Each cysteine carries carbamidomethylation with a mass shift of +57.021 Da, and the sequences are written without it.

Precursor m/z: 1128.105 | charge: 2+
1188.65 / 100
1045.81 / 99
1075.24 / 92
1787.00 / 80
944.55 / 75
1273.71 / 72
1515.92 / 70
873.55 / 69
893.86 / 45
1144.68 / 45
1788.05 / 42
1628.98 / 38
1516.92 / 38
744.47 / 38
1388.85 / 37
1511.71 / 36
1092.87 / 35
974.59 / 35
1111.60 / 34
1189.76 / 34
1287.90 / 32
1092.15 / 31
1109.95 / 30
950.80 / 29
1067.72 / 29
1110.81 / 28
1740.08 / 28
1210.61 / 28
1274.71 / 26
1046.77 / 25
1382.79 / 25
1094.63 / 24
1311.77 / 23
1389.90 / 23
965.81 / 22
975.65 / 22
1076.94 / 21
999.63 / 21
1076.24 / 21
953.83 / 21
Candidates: {"VDLVAELNQEVTAEEVNAALK": 0.90}
PTMs: none
Bonds covered: 8 of 20
Species: Bacillus subtilis
Observed mass: 2254.195 Da
Stretches of unproven order: V1-E6, N8-Q9, E15-K21
Annotation: 944.55 [y9]; 1273.71 [y12]; 1515.92 [y14]; 873.55 [y8]; 1144.68 [y11]; 1628.98 [y15]; 1516.92 [y14 13C]; 744.47 [y7]; 1511.71 [b14]; 1111.60 [b10]; 1740.08 [b16 or y16-H2O]; 1210.61 [b11]; 1274.71 [y12 13C]; 1382.79 [b13]; 1094.63 [b10-NH3]; 1311.77 [b12]

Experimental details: organism=Bacillus subtilis subsp. subtilis str. 168. Conditions of this sample: strain: 168 trp+; material: cells (intracellular proteins); extract: Lys-C digest; method: LTQ Orbitrap Elite, CID. Fragmentation: CID. Expect fragment mass errors of up to 0.5 m/z.